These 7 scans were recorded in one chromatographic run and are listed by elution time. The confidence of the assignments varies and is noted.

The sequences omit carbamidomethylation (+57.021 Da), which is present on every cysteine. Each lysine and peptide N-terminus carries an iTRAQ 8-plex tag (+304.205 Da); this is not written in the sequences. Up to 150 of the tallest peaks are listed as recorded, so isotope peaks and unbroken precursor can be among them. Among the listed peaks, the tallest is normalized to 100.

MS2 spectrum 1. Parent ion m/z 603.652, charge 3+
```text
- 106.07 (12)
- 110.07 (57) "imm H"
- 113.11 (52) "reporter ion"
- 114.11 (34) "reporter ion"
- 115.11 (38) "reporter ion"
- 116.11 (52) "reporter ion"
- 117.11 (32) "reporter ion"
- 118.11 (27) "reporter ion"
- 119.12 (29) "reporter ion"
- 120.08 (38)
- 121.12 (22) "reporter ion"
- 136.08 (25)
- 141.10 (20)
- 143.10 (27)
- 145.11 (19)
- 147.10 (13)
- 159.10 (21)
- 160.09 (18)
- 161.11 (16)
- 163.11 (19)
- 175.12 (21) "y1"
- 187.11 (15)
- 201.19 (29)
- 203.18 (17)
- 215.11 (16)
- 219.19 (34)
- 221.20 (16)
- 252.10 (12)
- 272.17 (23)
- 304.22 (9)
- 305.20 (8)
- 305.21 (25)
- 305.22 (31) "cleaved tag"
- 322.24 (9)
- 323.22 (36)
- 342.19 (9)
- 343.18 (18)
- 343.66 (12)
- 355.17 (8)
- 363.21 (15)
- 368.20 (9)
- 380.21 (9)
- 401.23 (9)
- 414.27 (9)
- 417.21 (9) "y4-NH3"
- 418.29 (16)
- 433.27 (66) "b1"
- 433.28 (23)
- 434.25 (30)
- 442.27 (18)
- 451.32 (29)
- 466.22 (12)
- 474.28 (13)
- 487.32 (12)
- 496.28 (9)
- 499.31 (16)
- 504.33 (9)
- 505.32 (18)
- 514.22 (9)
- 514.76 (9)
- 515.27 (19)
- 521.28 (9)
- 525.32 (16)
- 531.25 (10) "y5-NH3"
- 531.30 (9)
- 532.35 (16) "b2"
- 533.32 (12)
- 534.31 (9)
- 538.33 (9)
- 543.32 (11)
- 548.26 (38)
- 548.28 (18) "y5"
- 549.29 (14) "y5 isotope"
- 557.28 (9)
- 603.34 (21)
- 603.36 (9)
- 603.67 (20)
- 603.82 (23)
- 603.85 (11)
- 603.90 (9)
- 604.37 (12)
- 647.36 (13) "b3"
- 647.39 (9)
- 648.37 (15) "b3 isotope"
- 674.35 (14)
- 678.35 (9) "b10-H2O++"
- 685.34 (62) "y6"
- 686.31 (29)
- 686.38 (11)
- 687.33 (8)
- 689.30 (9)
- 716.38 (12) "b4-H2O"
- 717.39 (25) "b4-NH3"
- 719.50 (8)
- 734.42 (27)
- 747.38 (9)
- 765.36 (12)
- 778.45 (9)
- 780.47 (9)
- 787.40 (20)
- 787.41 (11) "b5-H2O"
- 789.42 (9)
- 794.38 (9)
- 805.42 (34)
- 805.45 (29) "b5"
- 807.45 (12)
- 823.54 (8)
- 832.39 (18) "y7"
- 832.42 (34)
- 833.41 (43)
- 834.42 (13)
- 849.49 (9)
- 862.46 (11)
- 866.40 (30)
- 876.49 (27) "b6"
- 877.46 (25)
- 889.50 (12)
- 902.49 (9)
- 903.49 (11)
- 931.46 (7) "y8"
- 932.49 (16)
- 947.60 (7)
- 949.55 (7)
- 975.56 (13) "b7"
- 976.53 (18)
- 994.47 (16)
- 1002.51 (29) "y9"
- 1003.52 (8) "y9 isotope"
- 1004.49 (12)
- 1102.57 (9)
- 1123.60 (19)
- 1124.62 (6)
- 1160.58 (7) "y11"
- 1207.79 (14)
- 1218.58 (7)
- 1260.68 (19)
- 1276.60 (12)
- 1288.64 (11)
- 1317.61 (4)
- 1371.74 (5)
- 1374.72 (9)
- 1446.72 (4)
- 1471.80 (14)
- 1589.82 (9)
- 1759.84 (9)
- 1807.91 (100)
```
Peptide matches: {"QVDSAAVFHNASTR selected as M+2": 0.99}
Backbone bonds with an ion: 9 of 13

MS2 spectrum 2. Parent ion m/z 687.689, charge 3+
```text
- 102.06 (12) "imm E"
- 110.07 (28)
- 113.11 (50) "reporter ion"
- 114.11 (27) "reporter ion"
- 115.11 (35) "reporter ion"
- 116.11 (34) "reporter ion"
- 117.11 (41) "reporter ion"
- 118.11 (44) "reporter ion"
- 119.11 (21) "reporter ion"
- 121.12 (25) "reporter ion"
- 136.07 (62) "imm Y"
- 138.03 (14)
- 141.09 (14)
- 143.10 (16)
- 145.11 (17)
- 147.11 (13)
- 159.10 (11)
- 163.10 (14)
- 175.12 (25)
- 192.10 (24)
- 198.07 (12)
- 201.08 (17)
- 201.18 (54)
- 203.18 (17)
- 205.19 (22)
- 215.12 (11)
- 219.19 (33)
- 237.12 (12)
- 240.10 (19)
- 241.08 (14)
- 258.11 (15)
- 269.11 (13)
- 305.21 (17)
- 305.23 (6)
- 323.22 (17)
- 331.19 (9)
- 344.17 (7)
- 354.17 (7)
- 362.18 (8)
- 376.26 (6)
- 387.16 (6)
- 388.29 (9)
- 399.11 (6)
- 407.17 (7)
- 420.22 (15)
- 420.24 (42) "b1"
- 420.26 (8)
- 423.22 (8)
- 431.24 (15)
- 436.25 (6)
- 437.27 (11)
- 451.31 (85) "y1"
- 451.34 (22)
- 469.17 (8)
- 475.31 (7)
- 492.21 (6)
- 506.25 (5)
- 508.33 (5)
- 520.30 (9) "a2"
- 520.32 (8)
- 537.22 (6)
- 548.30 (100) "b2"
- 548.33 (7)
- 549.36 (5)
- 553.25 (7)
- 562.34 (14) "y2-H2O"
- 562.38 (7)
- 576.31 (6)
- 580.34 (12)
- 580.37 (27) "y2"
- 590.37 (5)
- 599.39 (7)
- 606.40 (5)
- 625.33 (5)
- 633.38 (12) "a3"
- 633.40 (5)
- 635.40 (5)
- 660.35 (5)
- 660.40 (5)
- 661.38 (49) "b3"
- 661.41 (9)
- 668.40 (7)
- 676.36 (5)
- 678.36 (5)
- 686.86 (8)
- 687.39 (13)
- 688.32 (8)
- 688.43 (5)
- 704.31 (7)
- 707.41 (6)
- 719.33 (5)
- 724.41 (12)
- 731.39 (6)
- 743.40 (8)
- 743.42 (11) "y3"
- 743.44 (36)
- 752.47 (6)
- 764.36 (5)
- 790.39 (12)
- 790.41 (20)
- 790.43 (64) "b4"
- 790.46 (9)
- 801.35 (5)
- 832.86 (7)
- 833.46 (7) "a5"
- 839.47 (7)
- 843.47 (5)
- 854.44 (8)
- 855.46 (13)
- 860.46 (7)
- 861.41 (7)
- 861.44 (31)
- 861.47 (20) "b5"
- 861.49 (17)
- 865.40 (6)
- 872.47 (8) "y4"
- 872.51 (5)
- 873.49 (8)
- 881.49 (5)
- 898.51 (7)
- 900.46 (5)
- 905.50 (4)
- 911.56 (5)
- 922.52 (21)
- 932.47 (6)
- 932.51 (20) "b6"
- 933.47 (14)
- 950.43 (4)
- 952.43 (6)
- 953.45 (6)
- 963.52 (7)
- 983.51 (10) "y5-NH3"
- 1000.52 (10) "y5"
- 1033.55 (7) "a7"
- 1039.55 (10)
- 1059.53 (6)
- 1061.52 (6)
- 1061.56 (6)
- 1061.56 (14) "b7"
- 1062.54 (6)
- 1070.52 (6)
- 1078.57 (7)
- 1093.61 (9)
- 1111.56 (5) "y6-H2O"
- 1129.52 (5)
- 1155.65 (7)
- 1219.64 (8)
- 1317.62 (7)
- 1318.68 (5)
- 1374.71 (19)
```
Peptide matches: {"N[+0.9840]QIEAAEQEYEK": 0.98}
Backbone bonds with an ion: 11 of 11

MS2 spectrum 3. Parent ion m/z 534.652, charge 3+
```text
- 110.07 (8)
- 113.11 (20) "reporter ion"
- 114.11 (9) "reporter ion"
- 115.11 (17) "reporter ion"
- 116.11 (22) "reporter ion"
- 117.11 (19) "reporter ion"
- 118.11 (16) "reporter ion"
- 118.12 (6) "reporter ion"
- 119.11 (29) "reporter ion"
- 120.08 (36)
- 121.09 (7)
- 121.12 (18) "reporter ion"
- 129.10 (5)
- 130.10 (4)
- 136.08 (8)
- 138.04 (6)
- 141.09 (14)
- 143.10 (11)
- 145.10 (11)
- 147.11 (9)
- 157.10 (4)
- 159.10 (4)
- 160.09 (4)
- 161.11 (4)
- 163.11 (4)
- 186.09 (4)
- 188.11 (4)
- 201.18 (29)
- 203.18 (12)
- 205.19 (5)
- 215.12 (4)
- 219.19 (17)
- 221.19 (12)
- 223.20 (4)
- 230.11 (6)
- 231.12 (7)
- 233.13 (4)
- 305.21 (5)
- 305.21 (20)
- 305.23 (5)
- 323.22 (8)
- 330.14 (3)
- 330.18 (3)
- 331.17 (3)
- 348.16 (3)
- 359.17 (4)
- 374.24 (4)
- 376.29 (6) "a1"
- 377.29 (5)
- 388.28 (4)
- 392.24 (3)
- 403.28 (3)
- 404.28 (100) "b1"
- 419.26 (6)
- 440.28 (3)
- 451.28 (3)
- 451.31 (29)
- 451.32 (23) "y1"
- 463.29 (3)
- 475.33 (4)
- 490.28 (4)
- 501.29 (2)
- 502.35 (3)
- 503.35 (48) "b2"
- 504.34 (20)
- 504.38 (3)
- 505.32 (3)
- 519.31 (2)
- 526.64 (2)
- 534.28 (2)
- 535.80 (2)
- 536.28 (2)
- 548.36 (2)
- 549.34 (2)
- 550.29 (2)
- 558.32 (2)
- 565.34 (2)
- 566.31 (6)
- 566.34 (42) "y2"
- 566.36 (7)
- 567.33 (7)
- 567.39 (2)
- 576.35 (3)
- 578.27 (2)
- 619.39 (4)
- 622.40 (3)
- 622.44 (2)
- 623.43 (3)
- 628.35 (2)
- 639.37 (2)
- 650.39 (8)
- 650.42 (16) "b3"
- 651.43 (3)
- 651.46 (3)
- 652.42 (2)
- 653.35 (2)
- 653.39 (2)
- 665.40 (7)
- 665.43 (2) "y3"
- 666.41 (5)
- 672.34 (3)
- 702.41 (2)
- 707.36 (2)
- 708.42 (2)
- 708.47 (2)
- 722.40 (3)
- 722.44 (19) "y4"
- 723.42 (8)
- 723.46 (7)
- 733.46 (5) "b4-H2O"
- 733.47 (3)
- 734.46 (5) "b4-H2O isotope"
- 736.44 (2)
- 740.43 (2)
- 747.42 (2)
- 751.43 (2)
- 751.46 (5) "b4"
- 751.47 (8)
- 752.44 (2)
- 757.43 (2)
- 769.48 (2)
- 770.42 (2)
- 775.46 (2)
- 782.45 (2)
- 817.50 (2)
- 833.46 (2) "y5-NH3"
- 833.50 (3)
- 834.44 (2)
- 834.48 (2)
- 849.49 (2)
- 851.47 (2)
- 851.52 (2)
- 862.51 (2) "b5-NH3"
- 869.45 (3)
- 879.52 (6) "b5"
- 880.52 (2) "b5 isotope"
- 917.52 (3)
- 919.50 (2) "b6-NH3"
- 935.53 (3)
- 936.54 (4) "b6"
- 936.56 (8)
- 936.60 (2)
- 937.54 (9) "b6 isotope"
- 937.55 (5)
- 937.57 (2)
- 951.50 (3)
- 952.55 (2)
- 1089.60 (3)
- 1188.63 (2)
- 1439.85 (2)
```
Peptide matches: {"VVFTQGVDK selected as M+1": 0.95}
Backbone bonds with an ion: 8 of 8

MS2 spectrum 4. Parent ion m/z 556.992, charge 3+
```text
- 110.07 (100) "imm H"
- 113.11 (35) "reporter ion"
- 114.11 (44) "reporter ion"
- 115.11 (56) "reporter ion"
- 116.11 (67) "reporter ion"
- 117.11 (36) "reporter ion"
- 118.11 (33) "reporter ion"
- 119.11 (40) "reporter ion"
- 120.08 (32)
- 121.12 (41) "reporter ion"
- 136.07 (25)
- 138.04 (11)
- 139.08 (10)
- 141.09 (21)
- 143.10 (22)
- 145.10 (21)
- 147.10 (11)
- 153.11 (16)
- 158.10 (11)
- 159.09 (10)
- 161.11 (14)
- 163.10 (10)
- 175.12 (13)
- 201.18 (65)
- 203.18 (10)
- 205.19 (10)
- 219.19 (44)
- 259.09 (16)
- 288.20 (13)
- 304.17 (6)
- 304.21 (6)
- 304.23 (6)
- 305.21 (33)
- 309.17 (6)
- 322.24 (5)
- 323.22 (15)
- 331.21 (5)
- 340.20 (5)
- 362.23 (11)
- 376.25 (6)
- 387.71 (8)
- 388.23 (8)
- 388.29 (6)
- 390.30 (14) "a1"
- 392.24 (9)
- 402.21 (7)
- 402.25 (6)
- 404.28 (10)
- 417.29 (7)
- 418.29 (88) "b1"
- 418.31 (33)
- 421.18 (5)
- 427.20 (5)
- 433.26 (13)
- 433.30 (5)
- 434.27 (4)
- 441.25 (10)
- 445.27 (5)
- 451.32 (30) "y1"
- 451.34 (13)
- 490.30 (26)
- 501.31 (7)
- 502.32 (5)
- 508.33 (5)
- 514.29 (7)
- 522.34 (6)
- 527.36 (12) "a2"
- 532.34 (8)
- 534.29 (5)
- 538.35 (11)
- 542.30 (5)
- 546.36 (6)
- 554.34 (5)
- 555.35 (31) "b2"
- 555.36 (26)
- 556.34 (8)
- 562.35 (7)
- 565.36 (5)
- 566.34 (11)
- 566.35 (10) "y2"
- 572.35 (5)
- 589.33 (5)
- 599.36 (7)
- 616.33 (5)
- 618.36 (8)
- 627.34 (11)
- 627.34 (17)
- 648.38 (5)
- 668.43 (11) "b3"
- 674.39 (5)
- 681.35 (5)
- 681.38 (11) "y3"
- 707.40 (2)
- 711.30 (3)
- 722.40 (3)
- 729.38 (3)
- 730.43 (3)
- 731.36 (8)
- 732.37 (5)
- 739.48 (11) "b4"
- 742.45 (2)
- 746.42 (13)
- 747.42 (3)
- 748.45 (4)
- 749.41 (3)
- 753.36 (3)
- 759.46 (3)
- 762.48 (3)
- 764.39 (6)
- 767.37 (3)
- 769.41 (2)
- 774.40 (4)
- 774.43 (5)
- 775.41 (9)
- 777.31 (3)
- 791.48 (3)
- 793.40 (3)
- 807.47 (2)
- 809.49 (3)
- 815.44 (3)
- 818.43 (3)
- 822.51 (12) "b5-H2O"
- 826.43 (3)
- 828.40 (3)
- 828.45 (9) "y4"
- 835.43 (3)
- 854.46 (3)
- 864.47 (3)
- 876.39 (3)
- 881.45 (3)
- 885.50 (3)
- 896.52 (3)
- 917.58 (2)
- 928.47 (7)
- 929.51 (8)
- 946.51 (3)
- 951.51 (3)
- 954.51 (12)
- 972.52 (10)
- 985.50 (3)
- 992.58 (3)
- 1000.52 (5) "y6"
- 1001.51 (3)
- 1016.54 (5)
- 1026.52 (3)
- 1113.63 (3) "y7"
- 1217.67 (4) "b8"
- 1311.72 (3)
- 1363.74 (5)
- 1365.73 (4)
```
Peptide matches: {"LHLATFDDK selected as M+1": 0.99}
Backbone bonds with an ion: 8 of 8

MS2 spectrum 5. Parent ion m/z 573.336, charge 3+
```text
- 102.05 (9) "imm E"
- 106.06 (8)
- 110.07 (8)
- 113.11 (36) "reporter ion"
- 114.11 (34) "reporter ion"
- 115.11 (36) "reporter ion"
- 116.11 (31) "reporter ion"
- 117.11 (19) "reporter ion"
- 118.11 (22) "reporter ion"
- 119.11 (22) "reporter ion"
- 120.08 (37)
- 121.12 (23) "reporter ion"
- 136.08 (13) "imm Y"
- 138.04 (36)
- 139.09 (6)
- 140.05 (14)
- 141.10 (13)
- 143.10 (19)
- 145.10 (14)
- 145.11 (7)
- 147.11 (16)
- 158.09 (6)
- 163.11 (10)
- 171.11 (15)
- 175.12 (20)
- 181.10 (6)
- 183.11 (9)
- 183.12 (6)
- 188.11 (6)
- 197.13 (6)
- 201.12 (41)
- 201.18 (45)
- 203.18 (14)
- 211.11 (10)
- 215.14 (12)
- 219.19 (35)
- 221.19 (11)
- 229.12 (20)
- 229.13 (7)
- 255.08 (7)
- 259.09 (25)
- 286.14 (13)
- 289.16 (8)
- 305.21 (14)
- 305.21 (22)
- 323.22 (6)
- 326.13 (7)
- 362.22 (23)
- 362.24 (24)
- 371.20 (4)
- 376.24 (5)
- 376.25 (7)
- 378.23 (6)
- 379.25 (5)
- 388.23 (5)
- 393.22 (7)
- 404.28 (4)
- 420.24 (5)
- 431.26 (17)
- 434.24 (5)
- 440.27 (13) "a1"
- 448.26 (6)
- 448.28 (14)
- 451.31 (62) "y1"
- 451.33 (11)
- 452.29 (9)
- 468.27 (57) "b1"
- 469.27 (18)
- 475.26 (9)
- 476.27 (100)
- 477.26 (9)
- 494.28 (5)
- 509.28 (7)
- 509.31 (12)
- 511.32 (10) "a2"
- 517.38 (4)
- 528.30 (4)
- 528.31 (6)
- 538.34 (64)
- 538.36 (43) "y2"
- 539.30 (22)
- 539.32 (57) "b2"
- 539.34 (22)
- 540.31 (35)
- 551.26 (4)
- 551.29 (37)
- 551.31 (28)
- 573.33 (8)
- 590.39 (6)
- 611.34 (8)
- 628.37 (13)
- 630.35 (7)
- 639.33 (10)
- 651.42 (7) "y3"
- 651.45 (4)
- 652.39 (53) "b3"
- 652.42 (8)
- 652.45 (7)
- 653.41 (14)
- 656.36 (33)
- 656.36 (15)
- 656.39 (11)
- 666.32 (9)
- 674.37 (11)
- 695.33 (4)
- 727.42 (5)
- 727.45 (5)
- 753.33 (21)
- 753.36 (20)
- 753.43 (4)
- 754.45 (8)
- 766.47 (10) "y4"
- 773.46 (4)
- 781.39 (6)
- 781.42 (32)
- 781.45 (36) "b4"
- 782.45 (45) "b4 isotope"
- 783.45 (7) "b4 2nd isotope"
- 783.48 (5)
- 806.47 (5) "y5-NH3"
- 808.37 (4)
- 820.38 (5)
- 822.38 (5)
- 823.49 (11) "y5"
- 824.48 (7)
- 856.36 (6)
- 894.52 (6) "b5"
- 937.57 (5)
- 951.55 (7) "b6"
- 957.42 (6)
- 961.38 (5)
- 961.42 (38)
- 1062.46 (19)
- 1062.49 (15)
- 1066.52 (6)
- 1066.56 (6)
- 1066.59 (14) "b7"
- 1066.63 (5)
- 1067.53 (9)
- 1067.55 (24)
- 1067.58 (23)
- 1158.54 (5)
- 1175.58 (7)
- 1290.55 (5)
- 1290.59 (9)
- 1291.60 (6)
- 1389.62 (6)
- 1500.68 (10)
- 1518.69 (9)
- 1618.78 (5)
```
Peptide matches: {"YALELGDLSK selected as M+1": 0.99}
Backbone bonds with an ion: 9 of 9

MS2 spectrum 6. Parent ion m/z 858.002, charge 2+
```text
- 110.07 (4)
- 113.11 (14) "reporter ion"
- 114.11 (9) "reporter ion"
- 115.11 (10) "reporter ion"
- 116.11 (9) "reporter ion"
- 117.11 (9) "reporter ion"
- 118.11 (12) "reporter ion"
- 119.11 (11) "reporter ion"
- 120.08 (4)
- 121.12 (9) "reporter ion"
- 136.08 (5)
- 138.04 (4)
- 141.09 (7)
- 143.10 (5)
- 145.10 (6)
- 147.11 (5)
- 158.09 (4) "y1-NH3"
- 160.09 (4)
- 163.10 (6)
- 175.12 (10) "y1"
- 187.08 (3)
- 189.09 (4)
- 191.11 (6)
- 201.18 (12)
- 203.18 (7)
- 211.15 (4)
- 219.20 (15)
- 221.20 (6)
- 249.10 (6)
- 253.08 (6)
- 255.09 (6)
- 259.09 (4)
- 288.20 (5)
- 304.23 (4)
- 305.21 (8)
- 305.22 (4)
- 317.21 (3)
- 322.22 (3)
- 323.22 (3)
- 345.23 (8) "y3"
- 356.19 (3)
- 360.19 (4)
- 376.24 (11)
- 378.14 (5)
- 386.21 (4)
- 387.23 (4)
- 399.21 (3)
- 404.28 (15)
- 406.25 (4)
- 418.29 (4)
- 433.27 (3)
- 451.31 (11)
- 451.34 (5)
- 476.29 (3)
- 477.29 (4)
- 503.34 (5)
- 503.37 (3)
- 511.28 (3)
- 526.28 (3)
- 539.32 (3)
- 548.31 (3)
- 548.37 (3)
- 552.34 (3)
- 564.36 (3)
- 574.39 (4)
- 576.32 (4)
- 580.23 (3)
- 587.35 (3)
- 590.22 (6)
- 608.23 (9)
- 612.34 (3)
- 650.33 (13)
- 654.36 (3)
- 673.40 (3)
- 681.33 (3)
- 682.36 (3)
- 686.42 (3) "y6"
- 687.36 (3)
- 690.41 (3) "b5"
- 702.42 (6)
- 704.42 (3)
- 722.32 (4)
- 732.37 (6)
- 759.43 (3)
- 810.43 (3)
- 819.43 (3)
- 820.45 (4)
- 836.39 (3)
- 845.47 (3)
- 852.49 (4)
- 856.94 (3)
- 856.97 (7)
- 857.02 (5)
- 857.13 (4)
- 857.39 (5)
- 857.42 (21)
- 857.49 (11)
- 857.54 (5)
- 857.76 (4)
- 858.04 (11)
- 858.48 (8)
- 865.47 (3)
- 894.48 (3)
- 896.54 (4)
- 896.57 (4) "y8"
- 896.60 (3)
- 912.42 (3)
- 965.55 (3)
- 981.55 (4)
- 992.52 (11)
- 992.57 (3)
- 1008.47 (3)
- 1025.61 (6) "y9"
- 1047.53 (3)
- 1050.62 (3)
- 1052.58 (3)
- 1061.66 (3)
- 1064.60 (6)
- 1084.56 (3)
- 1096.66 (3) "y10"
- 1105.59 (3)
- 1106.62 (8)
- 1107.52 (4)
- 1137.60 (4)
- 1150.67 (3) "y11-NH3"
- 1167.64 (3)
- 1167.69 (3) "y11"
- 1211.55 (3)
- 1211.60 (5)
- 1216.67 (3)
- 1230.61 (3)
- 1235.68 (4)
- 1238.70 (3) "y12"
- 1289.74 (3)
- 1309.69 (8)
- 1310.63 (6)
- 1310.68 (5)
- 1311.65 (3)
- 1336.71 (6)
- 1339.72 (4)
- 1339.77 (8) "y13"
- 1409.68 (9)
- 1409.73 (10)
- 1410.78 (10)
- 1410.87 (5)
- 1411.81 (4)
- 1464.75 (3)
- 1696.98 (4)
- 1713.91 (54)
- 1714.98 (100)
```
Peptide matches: {"ATAAAEPLLLN[+0.9840]AVR": 0.35, "ASDRLTRVHSLR": 0.10, "another sequence or form": 0.55}

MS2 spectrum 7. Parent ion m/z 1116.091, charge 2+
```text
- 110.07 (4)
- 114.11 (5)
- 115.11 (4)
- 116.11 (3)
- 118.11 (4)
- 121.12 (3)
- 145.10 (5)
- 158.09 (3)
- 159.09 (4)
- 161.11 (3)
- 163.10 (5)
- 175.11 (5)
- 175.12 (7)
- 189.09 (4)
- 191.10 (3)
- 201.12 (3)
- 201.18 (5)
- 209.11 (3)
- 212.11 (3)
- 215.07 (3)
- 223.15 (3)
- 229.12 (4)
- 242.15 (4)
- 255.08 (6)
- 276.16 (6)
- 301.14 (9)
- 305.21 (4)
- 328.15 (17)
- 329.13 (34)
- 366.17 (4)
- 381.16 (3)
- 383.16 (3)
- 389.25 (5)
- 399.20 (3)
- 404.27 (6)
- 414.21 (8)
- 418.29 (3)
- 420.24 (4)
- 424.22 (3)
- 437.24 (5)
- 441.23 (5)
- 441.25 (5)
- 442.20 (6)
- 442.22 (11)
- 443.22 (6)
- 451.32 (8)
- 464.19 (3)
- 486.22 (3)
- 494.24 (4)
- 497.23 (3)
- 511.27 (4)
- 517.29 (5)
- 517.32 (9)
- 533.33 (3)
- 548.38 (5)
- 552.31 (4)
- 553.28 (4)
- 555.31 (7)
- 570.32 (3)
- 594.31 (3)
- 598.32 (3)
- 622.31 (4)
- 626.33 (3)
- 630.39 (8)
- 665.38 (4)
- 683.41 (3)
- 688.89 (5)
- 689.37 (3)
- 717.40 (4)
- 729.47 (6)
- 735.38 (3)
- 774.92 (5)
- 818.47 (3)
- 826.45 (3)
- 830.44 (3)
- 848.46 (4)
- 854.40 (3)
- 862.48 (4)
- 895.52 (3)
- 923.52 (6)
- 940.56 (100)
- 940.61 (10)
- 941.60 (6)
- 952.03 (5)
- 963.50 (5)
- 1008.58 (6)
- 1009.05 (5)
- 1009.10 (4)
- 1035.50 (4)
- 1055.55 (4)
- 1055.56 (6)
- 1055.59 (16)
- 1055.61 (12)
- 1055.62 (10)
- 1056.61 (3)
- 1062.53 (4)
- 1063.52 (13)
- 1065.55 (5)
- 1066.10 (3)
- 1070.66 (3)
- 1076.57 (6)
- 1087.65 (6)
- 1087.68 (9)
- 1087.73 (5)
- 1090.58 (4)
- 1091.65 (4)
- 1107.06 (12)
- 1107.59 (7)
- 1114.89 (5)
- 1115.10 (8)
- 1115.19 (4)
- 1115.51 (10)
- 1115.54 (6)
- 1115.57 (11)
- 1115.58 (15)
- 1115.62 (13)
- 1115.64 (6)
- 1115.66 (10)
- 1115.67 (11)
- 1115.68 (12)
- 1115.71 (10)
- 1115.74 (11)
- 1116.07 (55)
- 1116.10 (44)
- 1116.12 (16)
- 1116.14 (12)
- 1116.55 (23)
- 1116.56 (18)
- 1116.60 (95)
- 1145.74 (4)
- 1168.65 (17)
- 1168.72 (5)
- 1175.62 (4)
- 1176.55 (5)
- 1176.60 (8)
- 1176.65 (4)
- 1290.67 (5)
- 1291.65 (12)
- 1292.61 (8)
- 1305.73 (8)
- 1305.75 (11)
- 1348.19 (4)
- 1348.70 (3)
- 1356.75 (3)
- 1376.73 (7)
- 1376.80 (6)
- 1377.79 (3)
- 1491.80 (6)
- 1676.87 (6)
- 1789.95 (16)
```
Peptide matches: no peptide assigned

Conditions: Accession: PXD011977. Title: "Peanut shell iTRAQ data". The sample was obtained from Arachis hypogaea. Sample conditions: run type: fraction series; material: shell; extract: high-pH reversed-phase peptide fraction; itraq channels: mixed treatment conditions. Protein digestion was performed with trypsin. Acquisition instrument: TripleTOF 5600.